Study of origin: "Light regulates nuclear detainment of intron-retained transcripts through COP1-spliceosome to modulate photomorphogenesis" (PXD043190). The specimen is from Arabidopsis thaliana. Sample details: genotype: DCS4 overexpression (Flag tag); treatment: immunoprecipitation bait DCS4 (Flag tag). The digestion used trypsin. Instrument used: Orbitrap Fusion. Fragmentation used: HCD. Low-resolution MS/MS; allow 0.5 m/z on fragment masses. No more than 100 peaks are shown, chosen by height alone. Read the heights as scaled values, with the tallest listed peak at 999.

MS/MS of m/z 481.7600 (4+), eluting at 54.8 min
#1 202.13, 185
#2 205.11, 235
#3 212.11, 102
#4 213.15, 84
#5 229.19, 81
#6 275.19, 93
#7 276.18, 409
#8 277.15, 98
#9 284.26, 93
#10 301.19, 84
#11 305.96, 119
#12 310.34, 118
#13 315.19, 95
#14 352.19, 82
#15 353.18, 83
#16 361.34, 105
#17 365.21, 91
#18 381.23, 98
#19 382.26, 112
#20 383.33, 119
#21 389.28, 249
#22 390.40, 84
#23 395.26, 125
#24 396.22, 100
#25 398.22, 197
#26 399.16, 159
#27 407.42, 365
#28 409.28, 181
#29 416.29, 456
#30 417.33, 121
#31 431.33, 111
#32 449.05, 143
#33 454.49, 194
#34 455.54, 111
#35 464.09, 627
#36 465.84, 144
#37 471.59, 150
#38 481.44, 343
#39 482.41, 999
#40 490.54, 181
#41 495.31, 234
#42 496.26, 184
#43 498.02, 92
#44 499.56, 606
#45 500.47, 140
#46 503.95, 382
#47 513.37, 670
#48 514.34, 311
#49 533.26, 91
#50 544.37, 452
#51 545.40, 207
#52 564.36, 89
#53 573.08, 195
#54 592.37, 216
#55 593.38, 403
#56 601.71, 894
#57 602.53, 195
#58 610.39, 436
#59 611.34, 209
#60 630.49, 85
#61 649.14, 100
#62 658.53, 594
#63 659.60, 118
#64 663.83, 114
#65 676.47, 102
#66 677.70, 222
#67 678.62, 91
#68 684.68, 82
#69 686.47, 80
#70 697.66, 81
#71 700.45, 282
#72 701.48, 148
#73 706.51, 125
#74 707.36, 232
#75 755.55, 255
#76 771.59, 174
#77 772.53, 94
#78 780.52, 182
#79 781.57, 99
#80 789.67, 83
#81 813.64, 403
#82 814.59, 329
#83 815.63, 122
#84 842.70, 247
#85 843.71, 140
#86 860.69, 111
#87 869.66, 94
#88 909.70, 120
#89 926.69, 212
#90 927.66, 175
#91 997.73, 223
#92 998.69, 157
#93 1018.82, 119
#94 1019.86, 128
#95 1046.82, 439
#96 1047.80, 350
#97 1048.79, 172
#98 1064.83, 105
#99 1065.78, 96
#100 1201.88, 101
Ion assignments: y(5)+ 544.37; y(6)+ 700.45; y(7)+ 813.64; y(7)++ 407.42; y(8)+ 926.69; y(9)+ 997.73; y(9)++ 499.56; y(10)++ 573.08; y(11)++ 601.71; y(14)+++ 503.95; b(2)+ 202.13; b(3)+ 301.19; b(4)+ 416.29; b(5)+ 513.37; b(6)+ 610.39; b(8)+ 780.52; y(2)-H2O+ 275.19; b(3)-NH3+ 284.26; b(4)-H2O+ 398.22; b(5)-H2O+ 495.31; b(6)-H2O+ 592.37; b(6)-NH3+ 593.38; y(8)++ or b(9)++ 464.09; y(13)++ or b(7)-NH3+ 706.51; b(4)+ iso1 417.33; b(5)+ iso1 514.34; y(5)+ iso1 545.40; b(6)+ iso1 611.34; y(6)+ iso1 701.48; b(8)+ iso1 781.57
Best match: NSVDPPIGFALIRPPGHH, 99%
Calculated monoisotopic mass: 1923.0115 Da | Mass error: -0.3 ppm | Intensity explained: 44% | Cleavages seen: 12 of 17 | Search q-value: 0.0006 | Neutral mass: 1923.011 Da | Peptide ends: one end was not made by the enzyme | Order not fixed by the main ion series: N1-S2, P14-H18